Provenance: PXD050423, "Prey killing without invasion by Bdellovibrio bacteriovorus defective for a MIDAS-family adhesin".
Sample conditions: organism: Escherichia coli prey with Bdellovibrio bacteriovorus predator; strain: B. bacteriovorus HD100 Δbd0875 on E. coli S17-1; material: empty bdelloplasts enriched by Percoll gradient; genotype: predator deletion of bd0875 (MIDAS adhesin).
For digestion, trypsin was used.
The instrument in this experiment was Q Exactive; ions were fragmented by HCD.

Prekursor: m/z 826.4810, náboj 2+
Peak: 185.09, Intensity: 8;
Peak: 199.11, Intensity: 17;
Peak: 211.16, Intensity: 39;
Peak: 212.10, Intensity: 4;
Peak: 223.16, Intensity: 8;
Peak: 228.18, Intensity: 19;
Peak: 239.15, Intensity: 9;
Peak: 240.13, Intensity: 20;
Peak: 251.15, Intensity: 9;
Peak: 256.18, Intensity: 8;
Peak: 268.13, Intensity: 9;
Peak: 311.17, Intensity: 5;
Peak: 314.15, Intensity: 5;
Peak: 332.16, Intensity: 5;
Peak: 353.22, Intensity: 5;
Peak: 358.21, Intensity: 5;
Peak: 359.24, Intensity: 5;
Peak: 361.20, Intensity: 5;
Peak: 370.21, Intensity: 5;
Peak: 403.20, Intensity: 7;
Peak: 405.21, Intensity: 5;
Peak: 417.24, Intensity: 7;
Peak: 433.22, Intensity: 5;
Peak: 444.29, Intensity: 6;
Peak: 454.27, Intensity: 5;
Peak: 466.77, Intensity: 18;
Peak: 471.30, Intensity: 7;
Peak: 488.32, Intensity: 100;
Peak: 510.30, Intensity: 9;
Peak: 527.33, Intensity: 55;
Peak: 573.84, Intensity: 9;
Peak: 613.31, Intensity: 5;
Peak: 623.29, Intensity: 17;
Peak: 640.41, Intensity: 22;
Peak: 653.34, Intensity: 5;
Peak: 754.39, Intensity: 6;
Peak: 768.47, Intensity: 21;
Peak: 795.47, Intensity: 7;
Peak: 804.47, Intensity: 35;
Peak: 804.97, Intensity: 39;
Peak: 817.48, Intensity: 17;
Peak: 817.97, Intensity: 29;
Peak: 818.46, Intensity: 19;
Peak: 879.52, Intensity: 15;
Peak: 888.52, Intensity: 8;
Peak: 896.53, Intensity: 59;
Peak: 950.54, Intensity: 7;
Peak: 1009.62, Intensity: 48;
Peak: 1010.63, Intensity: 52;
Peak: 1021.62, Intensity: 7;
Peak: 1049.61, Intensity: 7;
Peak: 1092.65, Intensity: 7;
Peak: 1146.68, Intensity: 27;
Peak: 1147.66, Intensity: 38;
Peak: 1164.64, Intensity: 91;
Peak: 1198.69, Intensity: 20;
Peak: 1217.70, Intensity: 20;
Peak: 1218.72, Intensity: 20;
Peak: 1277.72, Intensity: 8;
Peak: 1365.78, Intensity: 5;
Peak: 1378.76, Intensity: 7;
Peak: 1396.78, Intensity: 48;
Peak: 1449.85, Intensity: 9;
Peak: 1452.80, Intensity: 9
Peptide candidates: {"RVPTPNVSVVDLTVR": "near certain"}
PTMs: none
Chemical formula: C72H126N22O22
Cleavages seen: 8 of 14
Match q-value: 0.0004
Measured neutral mass: 1650.947 Da
Stretches of unproven order: R1-V2, P3-T4, P5-V7, S8-V9, V14-R15
Assignments: 228.18: a2, 239.15: b2-17, 256.18: b2, 311.17: int PNV, 358.21: y3-17, 417.24: b8-18^2+, 454.27: b4, 466.77: b9-18^2+, 471.30: y4-17, 488.32: y4, 817.48: p-18^2+, 817.97: p-17^2+, 888.52: y8, 950.54: b9, 1021.62: a10, 1049.61: b10, 1164.64: b11, 1198.69: y11, 1277.72: b12, 1378.76: b13, 1396.78: y13